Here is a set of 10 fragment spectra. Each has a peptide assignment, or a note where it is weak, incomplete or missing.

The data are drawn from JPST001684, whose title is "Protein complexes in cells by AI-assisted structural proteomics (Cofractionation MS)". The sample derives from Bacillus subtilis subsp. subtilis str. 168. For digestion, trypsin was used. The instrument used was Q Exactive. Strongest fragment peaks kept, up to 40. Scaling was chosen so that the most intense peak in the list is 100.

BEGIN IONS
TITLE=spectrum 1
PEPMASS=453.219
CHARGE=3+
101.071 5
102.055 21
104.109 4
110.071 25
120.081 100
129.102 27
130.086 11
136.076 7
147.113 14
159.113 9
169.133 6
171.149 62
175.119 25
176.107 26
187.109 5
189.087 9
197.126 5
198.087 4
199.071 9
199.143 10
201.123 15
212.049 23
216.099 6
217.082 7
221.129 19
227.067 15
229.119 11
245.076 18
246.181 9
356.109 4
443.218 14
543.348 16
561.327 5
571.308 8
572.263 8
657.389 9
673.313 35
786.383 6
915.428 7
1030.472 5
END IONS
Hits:
1. VVEDEITEHMR - 0.99
Share of listed intensity explained: 35%; Protein match: Threonylcarbamoyladenosine tRNA methylthiotransferase MtaB (mtaB, P54462); Location: 438-448; Measured neutral mass: 1356.635 Da; Order taken from the database: H9-M10
Interpreted peaks: 102.06 immonium E | 110.07 immonium H | 171.15 a2 | 175.12 y1 | 199.14 b2 | 443.22 b4 | 572.26 b5 | 673.31 y5 | 786.38 b7 | 915.43 b8 | 1030.47 y8

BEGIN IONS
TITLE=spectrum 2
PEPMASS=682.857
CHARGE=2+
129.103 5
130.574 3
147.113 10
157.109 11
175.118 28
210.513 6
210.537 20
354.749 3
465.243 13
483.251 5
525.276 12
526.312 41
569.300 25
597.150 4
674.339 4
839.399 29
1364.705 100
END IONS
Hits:
1. RFYKEDTHIR - 0.60
Measured neutral mass: 1363.699 Da
Interpreted peaks: 157.11 y1-H2O | 175.12 y1 | 526.31 y4 | 674.34 parent-NH3++ | 839.40 b6 | 1364.71 parent

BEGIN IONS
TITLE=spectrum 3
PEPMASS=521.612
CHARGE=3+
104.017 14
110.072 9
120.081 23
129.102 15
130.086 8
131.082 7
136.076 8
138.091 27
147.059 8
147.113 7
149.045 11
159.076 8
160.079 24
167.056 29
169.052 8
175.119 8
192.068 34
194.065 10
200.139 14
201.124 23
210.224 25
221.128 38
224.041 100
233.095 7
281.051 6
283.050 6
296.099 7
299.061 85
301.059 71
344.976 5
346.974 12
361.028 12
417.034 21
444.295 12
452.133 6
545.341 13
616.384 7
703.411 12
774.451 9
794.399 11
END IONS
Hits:
1. TGC[+71.0371]IETIASATGIVR - 0.90
Protein match: Glucokinase (glcK, P54495); Location: 180-194; Measured neutral mass: 1561.814 Da
Interpreted peaks: 131.08 a2 | 159.08 b2 | 175.12 y1 | 444.30 y4 | 545.34 y5 | 616.38 y6 | 703.41 y7 | 774.45 y8

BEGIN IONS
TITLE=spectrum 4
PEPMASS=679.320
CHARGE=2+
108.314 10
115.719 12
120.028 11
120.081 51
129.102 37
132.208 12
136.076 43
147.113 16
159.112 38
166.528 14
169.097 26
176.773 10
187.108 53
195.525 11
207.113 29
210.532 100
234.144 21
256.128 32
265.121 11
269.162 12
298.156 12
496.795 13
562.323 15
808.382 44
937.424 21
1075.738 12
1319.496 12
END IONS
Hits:
1. VSSFEDMTNLSK - 0.99
Share of listed intensity explained: 52%; Protein match: Probable dual-specificity RNA methyltransferase RlmN (rlmN, O34617); Location: 54-65; Measured neutral mass: 1356.625 Da; Order taken from the database: V1-S2, S3-F4, D6-M7, T8-L10
Interpreted peaks: 120.08 immonium F | 129.10 y1-H2O | 147.11 y1 | 159.11 a2 | 169.10 b2-H2O | 187.11 b2 | 234.14 y2 | 256.13 b3-H2O | 562.32 y5 | 808.38 y7 | 937.42 y8

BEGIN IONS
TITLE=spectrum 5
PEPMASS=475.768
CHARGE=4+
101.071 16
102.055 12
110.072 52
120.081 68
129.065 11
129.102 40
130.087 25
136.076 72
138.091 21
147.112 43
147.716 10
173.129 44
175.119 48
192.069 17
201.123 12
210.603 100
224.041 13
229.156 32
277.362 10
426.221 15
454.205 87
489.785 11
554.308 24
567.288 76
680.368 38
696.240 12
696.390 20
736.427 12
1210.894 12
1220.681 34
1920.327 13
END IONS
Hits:
1. (pyro)-QRADLLIESRPVLHNR - 0.90
Share of listed intensity explained: 41%; Protein match: Shikimate kinase (aroK, P37944); Location: 120-135; Measured neutral mass: 1899.043 Da; Order taken from the database: Q1-D4, S9-L13, H14-N15
Interpreted peaks: 101.07 immonium Q | 102.06 immonium E | 110.07 immonium H | 175.12 y1 | 426.22 y3 | 454.21 b4 | 489.79 y8++ | 554.31 y9++ | 567.29 b5 | 680.37 b6 | 1220.68 y10

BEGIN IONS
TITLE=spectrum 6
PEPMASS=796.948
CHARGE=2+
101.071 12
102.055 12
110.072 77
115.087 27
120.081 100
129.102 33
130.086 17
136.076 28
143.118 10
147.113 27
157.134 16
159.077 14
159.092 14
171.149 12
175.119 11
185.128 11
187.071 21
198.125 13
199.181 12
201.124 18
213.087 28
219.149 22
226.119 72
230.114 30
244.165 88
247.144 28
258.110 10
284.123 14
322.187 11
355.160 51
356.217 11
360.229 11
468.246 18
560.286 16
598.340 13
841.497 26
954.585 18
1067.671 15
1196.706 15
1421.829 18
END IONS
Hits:
1. GNPQELIELLELPK - 0.99
Share of listed intensity explained: 36%; Protein match: FMN reductase [NAD(P)H] (nfrA2, P94424); Location: 140-153; Measured neutral mass: 1591.881 Da; Order taken from the database: G1-N2, P3-Q4, E8-L12
Interpreted peaks: 101.07 immonium Q | 102.06 immonium E | 129.10 y1-H2O | 130.09 y1-NH3 | 147.11 y1 | 244.17 y2 | 355.16 internal-PQE | 356.22 internal-ELI | 468.25 internal-PQEL | 841.50 y7 | 954.59 y8 | 1067.67 y9 | 1196.71 y10 | 1421.83 y12

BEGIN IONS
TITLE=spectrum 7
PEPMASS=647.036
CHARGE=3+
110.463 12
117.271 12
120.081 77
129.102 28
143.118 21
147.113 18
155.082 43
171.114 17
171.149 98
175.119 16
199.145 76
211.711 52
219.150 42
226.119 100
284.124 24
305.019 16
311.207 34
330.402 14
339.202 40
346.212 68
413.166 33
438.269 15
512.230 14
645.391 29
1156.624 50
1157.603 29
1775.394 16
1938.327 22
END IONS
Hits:
1. VVFVPGALPGEEVVVQATK - 0.90
Share of listed intensity explained: 69%; Protein match: Uncharacterized RNA methyltransferase YfjO (yfjO, O31545); Location: 39-57; Measured neutral mass: 1938.086 Da; Order taken from the database: V4-L8, P9-V13, V14-T18
Interpreted peaks: 120.08 immonium F | 129.10 y1-H2O | 147.11 y1 | 155.08 internal-PG | 171.15 a2 | 199.15 b2 | 226.12 internal-PGA | 284.12 internal-PGE | 339.20 internal-PGAL | 346.21 b3 | 413.17 internal-PGEE | 512.23 internal-PGEEV | 645.39 y6 | 1156.62 y11

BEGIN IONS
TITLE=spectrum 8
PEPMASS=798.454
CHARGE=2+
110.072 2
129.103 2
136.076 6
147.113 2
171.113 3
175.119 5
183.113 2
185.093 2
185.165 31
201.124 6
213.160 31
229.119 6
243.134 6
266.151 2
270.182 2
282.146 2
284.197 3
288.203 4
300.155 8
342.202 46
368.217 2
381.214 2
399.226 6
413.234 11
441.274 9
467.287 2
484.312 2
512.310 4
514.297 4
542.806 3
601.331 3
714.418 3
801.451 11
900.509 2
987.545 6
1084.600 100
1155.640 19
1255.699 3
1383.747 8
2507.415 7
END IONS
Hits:
1. VIEVAPSVSLSPELR - 0.99
Share of listed intensity explained: 86%; Protein match: Pyruvate carboxylase (pyc, Q9KWU4); Location: 243-257; Measured neutral mass: 1594.893 Da; Order taken from the database: V1-I2, P12-E13
Interpreted peaks: 171.11 internal-VA | 175.12 y1 | 183.11 internal-SL-H2O | 185.09 internal-PS | 185.17 a2 | 201.12 internal-SL | 213.16 b2 | 229.12 internal-EV | 243.13 internal-IE | 282.15 internal-EVA-H2O | 288.20 y2 | 300.16 internal-EVA | 342.20 b3 | 441.27 b4 | 484.31 a5 | 512.31 b5 | 514.30 y4 | 542.81 y10++ | 601.33 y5 | 714.42 y6 | 801.45 y7 | 900.51 y8 | 987.55 y9 | 1084.60 y10 | 1155.64 y11 | 1383.75 y13

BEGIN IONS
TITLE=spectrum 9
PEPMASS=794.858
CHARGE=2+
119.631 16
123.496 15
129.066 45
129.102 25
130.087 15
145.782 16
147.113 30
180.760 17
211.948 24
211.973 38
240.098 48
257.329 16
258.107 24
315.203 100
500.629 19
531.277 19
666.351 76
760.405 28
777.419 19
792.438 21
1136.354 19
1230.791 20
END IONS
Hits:
1. EQSNQENEVSEPAK - 0.90
Share of listed intensity explained: 40%; Protein match: Probable flagellar hook-length control protein (fliK, P23451); Location: 153-166; Measured neutral mass: 1587.701 Da; Order taken from the database: E1-Q2, S3-V9, S10-E11, P12-A13
Interpreted peaks: 129.10 y1-H2O | 130.09 y1-NH3 | 147.11 y1 | 240.10 b2-H2O | 258.11 b2 | 315.20 y3 | 531.28 y5

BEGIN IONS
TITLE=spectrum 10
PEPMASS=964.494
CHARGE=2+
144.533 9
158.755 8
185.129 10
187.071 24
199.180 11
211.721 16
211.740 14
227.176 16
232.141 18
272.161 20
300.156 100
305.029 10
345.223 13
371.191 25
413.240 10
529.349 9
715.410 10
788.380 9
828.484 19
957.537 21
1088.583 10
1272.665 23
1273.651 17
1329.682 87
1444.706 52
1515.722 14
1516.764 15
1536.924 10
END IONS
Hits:
1. GEILADGPSMELGELALGR - 0.99
Share of listed intensity explained: 80%; Protein match: DNA-directed RNA polymerase subunit beta (rpoB, P37870); Location: 739-757; Measured neutral mass: 1926.973 Da; Order taken from the database: G1-E2, P8-S9, G13-E14, L15-A16, G18-R19
Interpreted peaks: 185.13 internal-LA | 187.07 b2 | 199.18 internal-IL-CO | 227.18 internal-IL | 232.14 y2 | 272.16 a3 | 300.16 b3 | 345.22 y3 | 371.19 internal-GELA | 413.24 b4 | 529.35 y5 | 715.41 y7 | 828.48 y8 | 957.54 y9 | 1088.58 y10 | 1272.67 y12 | 1329.68 y13 | 1444.71 y14